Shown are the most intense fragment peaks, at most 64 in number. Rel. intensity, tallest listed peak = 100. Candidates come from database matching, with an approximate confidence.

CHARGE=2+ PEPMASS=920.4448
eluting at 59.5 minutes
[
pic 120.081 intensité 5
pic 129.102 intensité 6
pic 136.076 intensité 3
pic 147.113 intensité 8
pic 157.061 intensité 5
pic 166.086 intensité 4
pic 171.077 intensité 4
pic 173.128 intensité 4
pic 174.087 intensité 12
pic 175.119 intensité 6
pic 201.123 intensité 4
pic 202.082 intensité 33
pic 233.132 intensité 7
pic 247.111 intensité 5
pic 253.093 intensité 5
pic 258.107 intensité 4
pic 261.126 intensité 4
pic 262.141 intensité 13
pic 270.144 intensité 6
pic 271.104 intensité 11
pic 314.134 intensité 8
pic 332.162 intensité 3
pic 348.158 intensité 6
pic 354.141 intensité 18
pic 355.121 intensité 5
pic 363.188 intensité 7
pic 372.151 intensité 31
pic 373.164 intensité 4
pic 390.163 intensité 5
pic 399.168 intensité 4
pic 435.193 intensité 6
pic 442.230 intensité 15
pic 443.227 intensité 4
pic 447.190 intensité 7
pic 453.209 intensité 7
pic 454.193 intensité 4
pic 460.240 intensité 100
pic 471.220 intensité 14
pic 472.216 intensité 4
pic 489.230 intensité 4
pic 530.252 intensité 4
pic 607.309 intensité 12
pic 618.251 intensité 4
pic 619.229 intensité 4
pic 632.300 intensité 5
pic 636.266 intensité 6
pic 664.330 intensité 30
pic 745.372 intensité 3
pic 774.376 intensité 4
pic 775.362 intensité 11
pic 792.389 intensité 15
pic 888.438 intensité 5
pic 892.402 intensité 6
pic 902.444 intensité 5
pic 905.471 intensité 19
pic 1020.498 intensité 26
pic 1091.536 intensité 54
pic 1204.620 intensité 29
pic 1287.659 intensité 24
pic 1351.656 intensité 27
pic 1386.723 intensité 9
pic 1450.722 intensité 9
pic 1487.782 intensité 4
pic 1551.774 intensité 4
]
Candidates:
1. NSSTVM[Oxidation]IADIQGFPTDK (99%)
Modifications: oxidation on M6; Backbone bonds with an ion: 15 of 16; Observed mass: 1838.875 Da
Identified fragments: 460.24 y4 | 1091.54 y10 | 202.08 b2 | 372.15 b4-H2O | 664.33 y6 | 1204.62 y11 | 1351.66 y12 | 1020.50 y9 | 1287.66 y12-CH4SO | 905.47 y8 | 792.39 y7 | 442.23 y4-H2O | 471.22 b5-H2O | 262.14 y2 | 607.31 y5 | 174.09 a2 | 271.10 b3-H2O | 775.36 y7-NH3 | 1450.72 y13 | 1386.72 y13-CH4SO | 314.13 internal PTD | 147.11 y1 | 363.19 y3 | 233.13 internal M[Oxidation]I-CO | 447.19 internal M[Oxidation]IAD | 636.27 b6 | 348.16 internal TVM[Oxidation] | 129.10 y1-H2O | 435.19 internal STVM[Oxidation] | 120.08 imm. F | 247.11 internal VM[Oxidation] | 888.44 y8-NH3 | 390.16 b4 | 618.25 b6-H2O | 489.23 b5 | 261.13 internal M[Oxidation]I | 774.38 y7-H2O | 1551.77 y14 | 173.13 internal TV-CO | 1487.78 y14-CH4SO | 201.12 internal TV | 332.16 internal M[Oxidation]IA

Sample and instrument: The enzyme used for digestion was trypsin. The spectra come from Orbitrap Exploris 480, and fragmentation was by HCD.